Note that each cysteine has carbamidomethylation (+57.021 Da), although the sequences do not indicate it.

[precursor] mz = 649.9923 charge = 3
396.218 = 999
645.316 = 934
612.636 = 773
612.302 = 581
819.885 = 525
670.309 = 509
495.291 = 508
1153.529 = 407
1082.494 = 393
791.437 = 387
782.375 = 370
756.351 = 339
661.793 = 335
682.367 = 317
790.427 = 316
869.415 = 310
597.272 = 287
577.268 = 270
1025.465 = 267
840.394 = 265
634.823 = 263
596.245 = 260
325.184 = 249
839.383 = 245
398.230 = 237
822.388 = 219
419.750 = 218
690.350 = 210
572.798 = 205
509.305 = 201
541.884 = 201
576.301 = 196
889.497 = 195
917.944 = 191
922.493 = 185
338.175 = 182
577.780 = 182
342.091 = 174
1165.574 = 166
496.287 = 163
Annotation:
y(6): 645.316
y(7) +H: 782.375
y(9) +WG: 1025.465
y(10) +G: 1082.494
y(11) +A: 1153.529
y(11)(2+): 577.268
y(12)(2+) +W: 670.309
y(15)(2+) +Q(+0.98)AV: 819.885
y(16)(2+) +V: 869.415
y(17)(2+) +P: 917.944
y(12)-NH3(2+): 661.793
Peptide matches:
- IPVQ(+0.98)AVWAGWGHASENPK 0.55
- IPVQAVWAGWGHASENPK at M+1 0.25
A deamidated peptide is hard to tell from a heavier isotope of the unmodified one.
Neutral mass: 1946.955 Da

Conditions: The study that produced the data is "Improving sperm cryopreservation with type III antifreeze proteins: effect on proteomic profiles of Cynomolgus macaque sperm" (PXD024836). Recorded for this sample: organism: Macaca fascicularis; material: sperm. Peptides were produced with trypsin as the protease. The experiment used timsTOF Pro as its mass spectrometer.